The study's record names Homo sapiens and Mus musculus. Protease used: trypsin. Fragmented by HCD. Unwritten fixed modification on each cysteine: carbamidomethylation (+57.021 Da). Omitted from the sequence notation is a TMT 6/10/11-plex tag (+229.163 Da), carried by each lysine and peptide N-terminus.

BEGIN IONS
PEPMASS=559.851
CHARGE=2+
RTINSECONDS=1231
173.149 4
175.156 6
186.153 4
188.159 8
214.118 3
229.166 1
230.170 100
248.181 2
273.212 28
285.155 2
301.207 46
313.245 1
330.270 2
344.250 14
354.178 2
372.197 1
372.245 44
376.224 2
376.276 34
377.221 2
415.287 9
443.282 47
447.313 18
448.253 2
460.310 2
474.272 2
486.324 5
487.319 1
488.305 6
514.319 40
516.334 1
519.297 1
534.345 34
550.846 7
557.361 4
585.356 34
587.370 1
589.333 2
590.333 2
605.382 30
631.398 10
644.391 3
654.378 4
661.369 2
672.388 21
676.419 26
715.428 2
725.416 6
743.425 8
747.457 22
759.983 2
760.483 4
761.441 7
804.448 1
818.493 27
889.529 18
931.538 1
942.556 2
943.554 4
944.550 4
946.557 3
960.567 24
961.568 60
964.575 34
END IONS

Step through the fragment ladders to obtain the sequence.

Since the precursor at m/z 559.851 has charge 2+, its neutral mass is 1117.687 Da.

The y-ion series, read from the C-terminus, with a start of 19.018 (water plus a proton):
y1 376.276: +357.258 = K(+229.16)
y2 447.313: +71.037 = A
y3 534.345: +87.032 = S
y4 605.382: +71.037 = A
y5 676.419: +71.037 = A
y6 747.457: +71.038 = A
y7 818.493: +71.036 = A
The whole peptide (MH+) lies 300.20 above the last y ion, matching A with the terminal +229.16

The b ladder begins at 1.007 (a proton) and is read from the N-terminus:
b1 301.207: +300.200 = A with the terminal +229.16
b2 372.245: +71.038 = A
b3 443.282: +71.037 = A
b4 514.319: +71.037 = A
b5 585.356: +71.037 = A
b6 672.388: +87.032 = S
b7 743.425: +71.037 = A
What remains between the final b ion and the whole peptide (MH+, less water)? 357.26 = K(+229.16)

The peptide comes out as AAAAASAK, calculated mass 1117.686 Da.

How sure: secure
Ion assignments: whole tag 230.170 | b3 443.282 | b1 301.207 | b2 372.245 | b4 514.319 | b5 585.356 | y1 376.276 | y3 534.345 | y4 605.382 | a1 273.212 | y7 818.493 | y5 676.419 | y6 747.457 | b6 672.388 | y2 447.313 | a2 344.250 | a3 415.287 | b7 743.425 | prec-18(2+) 550.846 | b7-18 725.416 | a4 486.324 | b6-18 654.378 | a5 557.361 | int(AAA) 214.118 | a6 644.391 | a7 715.428 | int(AAAA) 285.155 | y4-18 587.370 | y3-18 516.334